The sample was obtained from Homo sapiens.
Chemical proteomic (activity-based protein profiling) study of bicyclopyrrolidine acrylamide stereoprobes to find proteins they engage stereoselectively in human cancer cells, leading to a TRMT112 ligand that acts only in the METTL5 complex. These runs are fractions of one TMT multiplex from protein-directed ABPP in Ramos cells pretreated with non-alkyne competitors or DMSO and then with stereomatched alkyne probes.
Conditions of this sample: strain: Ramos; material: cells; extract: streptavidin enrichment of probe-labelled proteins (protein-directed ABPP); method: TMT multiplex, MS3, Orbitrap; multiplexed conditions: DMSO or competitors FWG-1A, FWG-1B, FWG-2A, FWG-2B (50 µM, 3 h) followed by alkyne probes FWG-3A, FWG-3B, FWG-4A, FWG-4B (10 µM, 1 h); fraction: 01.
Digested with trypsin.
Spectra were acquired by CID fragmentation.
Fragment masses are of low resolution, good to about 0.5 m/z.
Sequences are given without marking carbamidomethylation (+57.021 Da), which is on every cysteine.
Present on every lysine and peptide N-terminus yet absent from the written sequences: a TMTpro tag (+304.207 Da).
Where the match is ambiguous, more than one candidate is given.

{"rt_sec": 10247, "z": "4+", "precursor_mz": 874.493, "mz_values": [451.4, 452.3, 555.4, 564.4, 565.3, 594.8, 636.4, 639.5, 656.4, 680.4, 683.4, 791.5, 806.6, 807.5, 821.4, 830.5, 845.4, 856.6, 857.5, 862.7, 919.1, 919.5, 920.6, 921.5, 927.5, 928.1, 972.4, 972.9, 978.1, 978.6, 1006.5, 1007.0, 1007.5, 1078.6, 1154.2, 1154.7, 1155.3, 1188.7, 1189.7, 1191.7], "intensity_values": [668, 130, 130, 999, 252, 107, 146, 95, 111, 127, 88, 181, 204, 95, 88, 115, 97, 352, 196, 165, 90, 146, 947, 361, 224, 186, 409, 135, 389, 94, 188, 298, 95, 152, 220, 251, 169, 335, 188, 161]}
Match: ISTSLNPGNPVNNQIFLQEYVANLLK (fairly high)
Modifications: only the fixed ones
Theoretical neutral mass: 3493.9430 Da
Explained intensity: 53%
Source protein: Exportin-1 (XPO1, O14980)
Organism: Homo sapiens
Neutral mass: 3493.943 Da
Order not fixed by the main ion series: I1-L5, P7-N9, P10-I15, F16-V21, N23-L24
Interpreted peaks:
451.4: y1
452.3: y1 isotope
564.4: y2
565.3: y2 isotope
791.5: y4
806.6: b5
807.5: b5 isotope
862.7: y5
920.6: b6
921.5: b6 isotope
927.5: b15++
1154.2: y17++
1188.7: b9
1189.7: b9 isotope